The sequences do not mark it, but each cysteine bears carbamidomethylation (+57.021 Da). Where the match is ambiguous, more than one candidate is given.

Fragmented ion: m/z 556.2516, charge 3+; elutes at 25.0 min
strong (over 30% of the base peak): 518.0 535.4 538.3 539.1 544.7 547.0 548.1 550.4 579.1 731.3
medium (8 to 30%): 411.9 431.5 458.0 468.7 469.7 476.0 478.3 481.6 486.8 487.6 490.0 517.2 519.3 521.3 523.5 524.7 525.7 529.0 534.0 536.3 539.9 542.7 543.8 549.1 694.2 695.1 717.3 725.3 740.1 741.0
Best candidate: TSYHELNQM[Oxidation]AEEAK, probability 99%
Modified residues: oxidation on M9
Elemental formula: C69H107N19O27S
Monoisotopic mass: 1665.7305 Da
Matched intensity: 27%
Cleavages seen: 7 of 13
Measured neutral mass: 1665.733 Da
Peaks accounted for: 411.9: y7 2+ | 468.7: y8 2+ | 476.0: y4 | 547.0: y5 | 550.4: prec-H2O 3+ | 694.2: y6 | 725.3: b12 2+ | 731.3: b6 | 740.1: y12 2+

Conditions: The protease used was trypsin. Note that fragmentation was by CID. Fragment m/z values are accurate only to about 0.5.